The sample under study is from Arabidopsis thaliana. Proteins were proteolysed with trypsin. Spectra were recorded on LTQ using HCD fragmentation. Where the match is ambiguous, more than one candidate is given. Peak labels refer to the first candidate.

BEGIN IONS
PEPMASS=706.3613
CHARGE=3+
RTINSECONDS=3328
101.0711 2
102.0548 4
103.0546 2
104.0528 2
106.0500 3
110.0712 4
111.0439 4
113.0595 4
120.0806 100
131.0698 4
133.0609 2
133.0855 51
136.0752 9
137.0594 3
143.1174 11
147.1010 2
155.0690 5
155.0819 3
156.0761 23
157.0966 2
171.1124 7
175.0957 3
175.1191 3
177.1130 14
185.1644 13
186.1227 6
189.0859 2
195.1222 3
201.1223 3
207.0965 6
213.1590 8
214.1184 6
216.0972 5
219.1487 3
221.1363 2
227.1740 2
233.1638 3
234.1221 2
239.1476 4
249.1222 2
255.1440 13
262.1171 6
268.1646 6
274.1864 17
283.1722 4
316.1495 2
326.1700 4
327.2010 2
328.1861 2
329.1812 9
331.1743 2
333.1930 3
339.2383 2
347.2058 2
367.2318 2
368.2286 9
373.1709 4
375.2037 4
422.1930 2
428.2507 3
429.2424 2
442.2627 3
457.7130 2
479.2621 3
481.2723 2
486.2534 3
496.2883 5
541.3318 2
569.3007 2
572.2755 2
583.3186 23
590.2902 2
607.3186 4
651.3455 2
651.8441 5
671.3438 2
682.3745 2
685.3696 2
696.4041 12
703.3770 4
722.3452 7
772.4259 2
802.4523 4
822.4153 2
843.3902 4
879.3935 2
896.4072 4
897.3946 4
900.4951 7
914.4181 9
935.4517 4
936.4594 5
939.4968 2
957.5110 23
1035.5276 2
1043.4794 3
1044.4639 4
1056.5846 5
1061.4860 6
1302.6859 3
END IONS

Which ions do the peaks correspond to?
y1 +H: 156.0761
y2 +V: 255.1440
y3 +L: 368.2286
y4 +Q: 496.2883
y5 +S: 583.3186
y6 +L: 696.4041
y8 +GF: 900.4951
y9 +G: 957.5110
y9^2: 479.2621
y10 +V: 1056.5846
b2 +LV: 213.1590
b3 +D: 328.1861
b7: 671.3438
b9 +GD: 843.3902
b10 +A: 914.4181
b11 +F: 1061.4860
y9-H2O: 939.4968
b10-H2O: 896.4072
b10-NH3: 897.3946
b11-H2O: 1043.4794
b11-NH3: 1044.4639
a2: 185.1644
VG internal: 157.0966
LS internal: 201.1223
VGG internal: 214.1184
TN internal: 216.0972
GGF internal: 262.1171
VDT internal: 316.1495
LSQ internal: 329.1812
AFVG internal: 375.2037
SQLV internal: 428.2507
LSQL internal: 442.2627
Q immonium: 101.0711
H immonium: 110.0712
F immonium: 120.0806

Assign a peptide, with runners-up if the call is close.
LVDTNGAGDAFVGGFLSQLVH
ID confidence: high

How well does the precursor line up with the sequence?
Calculated m/z 706.3602 implies an error of +1.5 ppm.

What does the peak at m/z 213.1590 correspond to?
The signal at m/z 213.1590 corresponds to b2, namely the first 2 residues (LV), charge 1+.

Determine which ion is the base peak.
The peak at m/z 120.0806 is the ion F immonium, which here means the immonium ion of phenylalanine.